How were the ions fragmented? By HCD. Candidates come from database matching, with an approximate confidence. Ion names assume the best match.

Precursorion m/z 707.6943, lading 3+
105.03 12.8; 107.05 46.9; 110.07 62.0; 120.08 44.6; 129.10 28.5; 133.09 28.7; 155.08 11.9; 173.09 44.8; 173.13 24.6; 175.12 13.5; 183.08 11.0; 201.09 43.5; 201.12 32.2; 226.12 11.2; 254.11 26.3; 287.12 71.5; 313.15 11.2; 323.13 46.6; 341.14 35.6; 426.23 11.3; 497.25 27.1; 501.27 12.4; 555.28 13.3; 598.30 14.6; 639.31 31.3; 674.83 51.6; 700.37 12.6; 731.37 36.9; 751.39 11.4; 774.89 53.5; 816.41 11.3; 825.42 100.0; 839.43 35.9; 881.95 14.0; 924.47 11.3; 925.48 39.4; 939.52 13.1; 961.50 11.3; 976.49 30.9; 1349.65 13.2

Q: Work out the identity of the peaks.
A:
287.12: y2 +HM
497.25: y4 +PL
598.30: y5 +T
839.43: y7 +LQ
976.49: y8 +H
639.31: y11(2+) +DSV
674.83: y12(2+) +A
731.37: y13(2+) +L
774.89: y14(2+) +S
825.42: y15(2+) +T
881.95: y16(2+) +L
925.48: y17(2+) +S
201.09: b2 +EA
816.41: y15-18(2+)
183.08: b2-18
254.11: b3-18
341.14: b4-18
555.28: b6-18
173.09: a2
173.13: int(SL-28)
201.12: int(SL)
110.07: immonium H

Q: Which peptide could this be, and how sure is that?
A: EAASLTSLADSVHLQTPLHM (high)

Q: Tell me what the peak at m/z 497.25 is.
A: m/z 497.25 is assigned as y4, that is, the last 4 residues (PLHM), charge 1+.